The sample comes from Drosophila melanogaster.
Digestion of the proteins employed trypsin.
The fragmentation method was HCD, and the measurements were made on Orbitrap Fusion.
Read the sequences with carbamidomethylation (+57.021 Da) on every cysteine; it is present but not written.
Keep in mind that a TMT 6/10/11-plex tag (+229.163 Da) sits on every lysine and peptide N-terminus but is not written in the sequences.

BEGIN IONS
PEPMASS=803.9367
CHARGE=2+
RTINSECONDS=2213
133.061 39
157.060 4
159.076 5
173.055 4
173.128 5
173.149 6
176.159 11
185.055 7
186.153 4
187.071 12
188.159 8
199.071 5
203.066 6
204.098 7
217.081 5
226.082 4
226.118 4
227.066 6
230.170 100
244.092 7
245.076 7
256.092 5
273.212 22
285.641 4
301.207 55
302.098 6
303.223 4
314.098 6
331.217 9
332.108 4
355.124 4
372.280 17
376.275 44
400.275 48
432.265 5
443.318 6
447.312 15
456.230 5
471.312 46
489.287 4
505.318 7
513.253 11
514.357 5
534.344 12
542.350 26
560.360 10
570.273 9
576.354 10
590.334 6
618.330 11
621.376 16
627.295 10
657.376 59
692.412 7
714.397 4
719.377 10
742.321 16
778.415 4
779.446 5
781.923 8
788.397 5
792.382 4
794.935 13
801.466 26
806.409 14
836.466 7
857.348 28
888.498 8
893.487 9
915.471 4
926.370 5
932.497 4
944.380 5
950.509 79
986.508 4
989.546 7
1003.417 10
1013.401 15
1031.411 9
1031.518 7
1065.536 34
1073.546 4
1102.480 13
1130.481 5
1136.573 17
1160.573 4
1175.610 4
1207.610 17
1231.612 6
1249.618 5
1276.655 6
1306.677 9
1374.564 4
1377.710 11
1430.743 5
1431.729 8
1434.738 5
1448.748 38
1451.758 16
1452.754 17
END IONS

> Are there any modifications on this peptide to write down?
No, none to report.

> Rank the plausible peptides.
TTGETSPQAEK - almost certain

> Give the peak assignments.
mz,ion
376.28,y1
505.32,y2
576.35,y3
801.47,y5
888.50,y6
989.55,y7
1175.61,y9
1276.66,y10
331.22,b1
432.27,b2
489.29,b3
618.33,b4
719.38,b5
806.41,b6
1031.52,b8
788.40,b6-H2O
303.22,a1
590.33,a4
778.42,a6
794.94,parent-H2O^2
230.17,whole tag

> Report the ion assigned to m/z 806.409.
Ion b6 is the peak at m/z 806.409: the first 6 residues (TTGETS), charge 1+.

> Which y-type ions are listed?
y1, y2, y3, y5, y6, y7, y9 and y10.